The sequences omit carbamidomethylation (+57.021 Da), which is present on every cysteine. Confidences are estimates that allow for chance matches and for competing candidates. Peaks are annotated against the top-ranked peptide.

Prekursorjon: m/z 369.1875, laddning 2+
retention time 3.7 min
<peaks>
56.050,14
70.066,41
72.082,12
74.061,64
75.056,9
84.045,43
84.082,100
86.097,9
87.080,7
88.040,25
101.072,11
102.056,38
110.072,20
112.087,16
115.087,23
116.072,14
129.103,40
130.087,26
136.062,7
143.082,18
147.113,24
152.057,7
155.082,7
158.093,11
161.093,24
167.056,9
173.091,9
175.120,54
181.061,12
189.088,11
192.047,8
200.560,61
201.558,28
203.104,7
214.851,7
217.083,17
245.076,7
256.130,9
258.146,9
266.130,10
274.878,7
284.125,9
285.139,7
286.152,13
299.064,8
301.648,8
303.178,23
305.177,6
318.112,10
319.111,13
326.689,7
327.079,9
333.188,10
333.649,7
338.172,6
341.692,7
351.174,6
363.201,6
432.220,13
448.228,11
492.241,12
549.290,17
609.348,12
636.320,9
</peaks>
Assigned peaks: y1 (147.11); y5 (549.29); y6 (636.32); b2 (189.09); y1-H2O (129.10); y1-NH3 (130.09); y2-H2O (258.15); a1 (74.06); a2 (161.09); imm E-H2O (84.05); imm K-NH3 (84.08); imm E (102.06)
Sequences that fit:
  TSTTAEK	0.80

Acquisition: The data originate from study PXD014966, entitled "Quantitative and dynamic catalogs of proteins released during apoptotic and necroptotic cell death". The biological material was derived from Homo sapiens. Urea denaturation and sonication, DTT reduction, iodoacetamide alkylation, LysC/trypsin overnight digestion, C18 StageTip cleanup; label-free LC-MS/MS on Orbitrap instruments. Sample details: time: 7 h; method: label-free. The digest was prepared with trypsin. The method of fragmentation was HCD.